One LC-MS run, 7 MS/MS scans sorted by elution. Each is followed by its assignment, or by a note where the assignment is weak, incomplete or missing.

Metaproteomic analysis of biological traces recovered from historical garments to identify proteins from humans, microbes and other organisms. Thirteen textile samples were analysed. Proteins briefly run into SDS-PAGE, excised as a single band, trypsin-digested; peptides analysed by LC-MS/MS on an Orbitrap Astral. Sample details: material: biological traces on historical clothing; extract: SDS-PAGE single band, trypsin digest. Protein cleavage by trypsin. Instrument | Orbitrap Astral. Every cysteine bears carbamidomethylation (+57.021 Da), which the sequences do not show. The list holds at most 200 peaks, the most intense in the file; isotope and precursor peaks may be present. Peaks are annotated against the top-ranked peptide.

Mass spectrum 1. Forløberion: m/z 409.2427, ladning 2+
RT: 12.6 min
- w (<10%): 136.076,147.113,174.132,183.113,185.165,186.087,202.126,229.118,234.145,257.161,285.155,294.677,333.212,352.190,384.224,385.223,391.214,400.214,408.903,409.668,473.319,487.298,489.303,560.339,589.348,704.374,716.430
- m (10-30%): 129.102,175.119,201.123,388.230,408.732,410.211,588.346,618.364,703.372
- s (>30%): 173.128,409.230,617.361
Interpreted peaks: 147.113 [y1 +K] | 234.145 [y2 +S] | 333.212 [y3 +V] | 489.303 [y5 +GV] | 560.339 [y6 +A] | 617.361 [y7 +G] | 716.430 [y8 +V] | 201.123 [b2 +TV] | 129.102 [y1-H2O] | 183.113 [b2-H2O] | 173.128 [a2] | 186.087 [internal GAG] | 285.155 [internal VGAG] | 174.132 [a2 iso1] | 202.126 [b2 iso1] | 618.364 [y7 iso1]
Candidate peptides:
- TVGAGVVSK: 98%

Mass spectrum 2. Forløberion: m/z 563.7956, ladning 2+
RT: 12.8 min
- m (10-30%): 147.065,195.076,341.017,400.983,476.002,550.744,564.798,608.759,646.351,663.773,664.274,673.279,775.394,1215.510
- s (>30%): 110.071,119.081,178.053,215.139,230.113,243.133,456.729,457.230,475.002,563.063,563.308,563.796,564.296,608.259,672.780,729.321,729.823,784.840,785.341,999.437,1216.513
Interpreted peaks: nothing assigned
Candidate peptides: none found

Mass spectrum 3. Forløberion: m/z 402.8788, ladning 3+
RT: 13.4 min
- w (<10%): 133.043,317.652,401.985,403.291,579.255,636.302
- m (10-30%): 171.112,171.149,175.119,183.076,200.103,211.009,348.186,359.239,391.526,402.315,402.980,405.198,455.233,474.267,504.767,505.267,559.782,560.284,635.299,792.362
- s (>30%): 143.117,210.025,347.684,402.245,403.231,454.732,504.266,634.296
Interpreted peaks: 175.119 [y1 +R] | 347.684 [y5²⁺] | 405.198 [y6²⁺ +D] | 454.732 [y7²⁺ +V] | 504.266 [y8²⁺ +V] | 200.103 [b2 +AQ] | 792.362 [y6-NH3] | 559.782 [y9-NH3²⁺] | 183.076 [b2-NH3] | 348.186 [y5²⁺ iso1] | 455.233 [y7²⁺ iso1] | 504.767 [y8²⁺ iso1] | 505.267 [y8²⁺ iso2] | 560.284 [y9-NH3²⁺ iso1]
Candidate peptides:
- AQVVDAYRER: 95%

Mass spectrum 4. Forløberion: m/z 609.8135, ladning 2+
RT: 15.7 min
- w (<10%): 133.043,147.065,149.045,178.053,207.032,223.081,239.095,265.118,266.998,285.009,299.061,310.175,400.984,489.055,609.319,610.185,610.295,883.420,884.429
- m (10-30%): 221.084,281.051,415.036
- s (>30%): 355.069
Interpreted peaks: nothing assigned
Candidate peptides: not identified

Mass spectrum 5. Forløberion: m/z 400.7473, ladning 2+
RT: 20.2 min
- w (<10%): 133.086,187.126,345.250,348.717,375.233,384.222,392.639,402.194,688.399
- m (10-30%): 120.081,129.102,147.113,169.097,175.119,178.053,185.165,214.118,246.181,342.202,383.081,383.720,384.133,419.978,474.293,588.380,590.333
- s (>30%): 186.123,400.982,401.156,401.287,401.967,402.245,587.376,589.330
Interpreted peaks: 147.113 [y1 +K] | 246.181 [y2 +V] | 345.250 [y3 +V] | 474.293 [y4 +E] | 587.376 [y5 +L] | 214.118 [b2 +NV] | 129.102 [y1-H2O] | 186.123 [a2] | 342.202 [internal VLE] | 187.126 [a2 iso1] | 588.380 [y5 iso1]
Candidate peptides:
- NVLEVVK: 90%

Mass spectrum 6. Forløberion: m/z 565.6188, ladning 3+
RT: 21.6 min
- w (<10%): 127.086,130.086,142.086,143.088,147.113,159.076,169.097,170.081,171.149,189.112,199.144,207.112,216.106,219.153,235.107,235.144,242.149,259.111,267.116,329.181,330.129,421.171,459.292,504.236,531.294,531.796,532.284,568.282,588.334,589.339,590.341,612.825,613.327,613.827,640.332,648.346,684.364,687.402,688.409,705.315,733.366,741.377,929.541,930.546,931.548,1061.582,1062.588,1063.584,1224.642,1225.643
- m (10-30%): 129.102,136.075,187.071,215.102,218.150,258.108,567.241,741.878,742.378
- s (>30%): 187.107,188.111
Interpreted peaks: nothing assigned
Candidate peptides: not identified

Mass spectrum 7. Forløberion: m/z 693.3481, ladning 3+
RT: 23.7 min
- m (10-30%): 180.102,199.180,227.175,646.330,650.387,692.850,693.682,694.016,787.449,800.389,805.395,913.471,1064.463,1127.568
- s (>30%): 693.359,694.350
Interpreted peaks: 650.387 [y6] | 787.449 [y7 +H] | 646.330 [b5] | 1064.463 [b9]
Candidate peptides:
- RFNLDSESDVQHYGIGLK: 45%
- RFNLDSESDVQHYGIGIK: 15%